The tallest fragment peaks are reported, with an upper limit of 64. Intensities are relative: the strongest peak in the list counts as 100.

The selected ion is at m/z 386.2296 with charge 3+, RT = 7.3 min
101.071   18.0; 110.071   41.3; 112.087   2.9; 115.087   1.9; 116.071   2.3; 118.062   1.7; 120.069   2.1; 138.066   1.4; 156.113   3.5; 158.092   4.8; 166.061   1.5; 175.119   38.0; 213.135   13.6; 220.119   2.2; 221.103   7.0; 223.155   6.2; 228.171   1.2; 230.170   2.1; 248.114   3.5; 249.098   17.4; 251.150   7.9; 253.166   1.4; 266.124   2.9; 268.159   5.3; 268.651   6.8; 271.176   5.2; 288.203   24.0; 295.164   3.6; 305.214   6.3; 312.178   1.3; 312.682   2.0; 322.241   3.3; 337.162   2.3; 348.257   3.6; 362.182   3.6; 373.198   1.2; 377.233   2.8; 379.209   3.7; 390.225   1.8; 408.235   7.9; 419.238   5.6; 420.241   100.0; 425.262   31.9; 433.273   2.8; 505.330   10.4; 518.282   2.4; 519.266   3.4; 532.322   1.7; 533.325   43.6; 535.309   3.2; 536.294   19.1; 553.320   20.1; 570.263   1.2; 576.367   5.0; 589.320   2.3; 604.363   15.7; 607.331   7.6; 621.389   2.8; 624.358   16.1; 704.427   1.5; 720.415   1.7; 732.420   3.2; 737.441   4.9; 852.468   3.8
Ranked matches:
- [TMTpro]-DLAQHLR (99%)
Error: -1.3 ppm | Matched intensity: 82% | Bonds covered: 6 of 6 | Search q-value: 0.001 | Protein: Zinc finger protein 414 (Znf414, Q9DCK4) | Protein's organism: Mus musculus | Precursor neutral mass: 1155.667 Da | Order not fixed by the main ion series: none
Labelled peaks: 101.071 = Q immonium, 110.071 = H immonium, 112.087 = R-NH3 immonium, 158.092 = y1-NH3, 175.119 = y1, 213.135 = y3^2+, 223.155 = HL-CO internal, 251.150 = HL internal, 266.124 = QH internal, 268.651 = y4-NH3^2+, 271.176 = y2-NH3, 288.203 = y2, 305.214 = cleaved tag, 312.682 = y5^2+, 337.162 = AQH internal, 379.209 = QHL internal, 408.235 = y3-NH3, 420.241 = b1, 425.262 = y3, 505.330 = a2, 533.325 = b2, 535.309 = y4-H2O, 536.294 = y4-NH3, 553.320 = y4, 576.367 = a3, 604.363 = b3, 607.331 = y5-NH3, 624.358 = y5, 704.427 = a4, 720.415 = y6-NH3, 732.420 = b4, 737.441 = y6

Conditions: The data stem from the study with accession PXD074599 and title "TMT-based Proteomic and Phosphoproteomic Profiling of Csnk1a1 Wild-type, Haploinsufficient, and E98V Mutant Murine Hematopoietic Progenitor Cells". The analysed material came from Mus musculus. Conditions of this sample: material: hematopoietic progenitor cells; extract: total proteome; mixed genotypes: Csnk1a1 wild type, heterozygous floxed, haploinsufficient, E98V mutant; fraction: 28. Cleaved with trypsin. Spectra were recorded on Orbitrap Exploris 480 using HCD fragmentation.